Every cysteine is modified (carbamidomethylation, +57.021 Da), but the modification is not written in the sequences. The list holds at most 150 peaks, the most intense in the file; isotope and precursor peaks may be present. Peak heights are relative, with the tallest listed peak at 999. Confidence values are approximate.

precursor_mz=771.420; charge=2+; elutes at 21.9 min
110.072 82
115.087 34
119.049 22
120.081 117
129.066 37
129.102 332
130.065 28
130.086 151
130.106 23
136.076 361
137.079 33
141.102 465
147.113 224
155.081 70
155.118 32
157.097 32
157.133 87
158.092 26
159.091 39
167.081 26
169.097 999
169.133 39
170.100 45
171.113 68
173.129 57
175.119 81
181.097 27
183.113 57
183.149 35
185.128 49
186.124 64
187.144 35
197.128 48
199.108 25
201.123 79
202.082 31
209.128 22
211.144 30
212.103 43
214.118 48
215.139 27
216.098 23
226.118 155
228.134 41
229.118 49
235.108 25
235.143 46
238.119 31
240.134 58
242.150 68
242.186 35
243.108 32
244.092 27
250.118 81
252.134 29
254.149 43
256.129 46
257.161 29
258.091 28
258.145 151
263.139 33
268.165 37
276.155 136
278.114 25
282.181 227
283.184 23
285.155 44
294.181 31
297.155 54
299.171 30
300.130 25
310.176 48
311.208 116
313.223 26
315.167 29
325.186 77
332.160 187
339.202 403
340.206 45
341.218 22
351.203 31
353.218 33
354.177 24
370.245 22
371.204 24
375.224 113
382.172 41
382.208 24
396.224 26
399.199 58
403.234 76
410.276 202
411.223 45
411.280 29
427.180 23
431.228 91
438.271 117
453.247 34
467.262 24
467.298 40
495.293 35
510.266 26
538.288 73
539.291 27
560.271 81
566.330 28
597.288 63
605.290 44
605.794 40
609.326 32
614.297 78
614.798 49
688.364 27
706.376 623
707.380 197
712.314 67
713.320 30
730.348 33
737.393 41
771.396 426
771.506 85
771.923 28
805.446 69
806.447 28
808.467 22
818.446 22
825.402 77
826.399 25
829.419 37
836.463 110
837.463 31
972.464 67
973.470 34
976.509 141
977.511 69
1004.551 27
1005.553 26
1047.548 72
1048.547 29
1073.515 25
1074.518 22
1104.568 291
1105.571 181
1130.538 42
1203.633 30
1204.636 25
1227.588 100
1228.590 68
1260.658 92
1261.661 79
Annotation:
147.113 y1
276.155 y2
375.224 y3
538.288 y4
609.326 y5
706.376 y6
805.446 y7
976.509 y9
1047.548 y10
1104.568 y11
1203.633 y12
1260.658 y13
169.097 b2
282.181 b3
339.202 b4
438.271 b5
495.293 b6
566.330 b7
737.393 b9
836.463 b10
1004.551 b12
129.102 y1-H2O
130.086 y1-NH3
258.145 y2-H2O
688.364 y6-H2O
818.446 b10-H2O
141.102 a2
311.208 a4
410.276 a5
467.298 a6
808.467 a10
129.066 int(GA)
157.097 int(GV)
157.133 int(AL-CO)
169.133 int(VP-CO)
171.113 int(LG)
185.128 int(AL)
186.124 int(NV-CO)
197.128 int(VP)
201.123 int(VE-CO)
214.118 int(NV)
228.134 int(VGA)
229.118 int(VE)
235.108 int(AY)
235.143 int(YV-CO)
242.150 int(ALG)
243.108 int(AGN)
263.139 int(YV)
268.165 int(VPA)
285.155 int(GVGA)
300.130 int(GAGN)
332.160 int(PAY)
341.218 int(ALGV)
382.208 int(NVPA)
431.228 int(VPAY)
560.271 int(PAYVE)
136.076 Imm-Y
130.106 y1-H2O isotope
137.079 Imm-Y isotope
170.100 b2 isotope
283.184 b3 isotope
340.206 b4 isotope
411.280 a5 isotope
539.291 y4 isotope
707.380 y6 isotope
806.447 y7 isotope
837.463 b10 isotope
977.511 y9 isotope
1005.553 b12 isotope
1048.547 y10 isotope
1105.571 y11 isotope
1204.636 y12 isotope
1261.661 y13 isotope
Likeliest peptide: PALGVGAGNVPAYVEK
Confidence: 99%
Formula: C70H112N18O21; Monoisotopic mass: 1540.8249 Da; Bonds covered: 13 of 15; Measured neutral mass: 1540.825 Da; Order not shown by the fragments: P1-A2, G8-N9

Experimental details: Protein cleavage by trypsin. Mass spectrometer Q Exactive, fragmentation HCD.